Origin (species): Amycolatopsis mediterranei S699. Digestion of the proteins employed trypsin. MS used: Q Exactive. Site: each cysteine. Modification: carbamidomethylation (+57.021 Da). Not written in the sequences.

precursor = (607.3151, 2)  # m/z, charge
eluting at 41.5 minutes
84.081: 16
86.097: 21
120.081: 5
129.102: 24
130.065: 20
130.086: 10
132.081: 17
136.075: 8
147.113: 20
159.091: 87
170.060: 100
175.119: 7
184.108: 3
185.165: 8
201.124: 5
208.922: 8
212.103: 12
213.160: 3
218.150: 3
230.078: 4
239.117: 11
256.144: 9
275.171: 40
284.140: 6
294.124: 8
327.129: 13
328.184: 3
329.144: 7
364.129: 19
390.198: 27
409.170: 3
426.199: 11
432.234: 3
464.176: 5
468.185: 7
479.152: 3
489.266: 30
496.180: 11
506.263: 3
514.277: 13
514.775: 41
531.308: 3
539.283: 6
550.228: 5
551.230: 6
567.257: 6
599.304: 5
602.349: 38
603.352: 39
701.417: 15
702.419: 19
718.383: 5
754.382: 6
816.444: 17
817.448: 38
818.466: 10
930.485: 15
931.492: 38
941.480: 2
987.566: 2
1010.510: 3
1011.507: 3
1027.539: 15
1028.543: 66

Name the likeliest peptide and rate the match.
WPNDVLVDGAK (very high, 99%)

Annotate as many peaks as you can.
imm. K-17 at 84.08, imm. L/I at 86.10, y1-18 at 129.10, y1-17 at 130.09, y1 at 147.11, imm. W at 159.09, y2-17 at 201.12, y2 at 218.15, a2 at 256.14, y3 at 275.17, b2 at 284.14, int PND at 327.13, int DVL at 328.18, int NDV at 329.14, y4 at 390.20, int PNDV at 426.20, y5 at 489.27, b4-17 at 496.18, y10(2+) at 514.28, int PNDVL at 539.28, y6 at 602.35, y7 at 701.42, y8 at 816.44, y9 at 930.49, y10-17 at 1010.51, y10-17 13C at 1011.51, y10 at 1027.54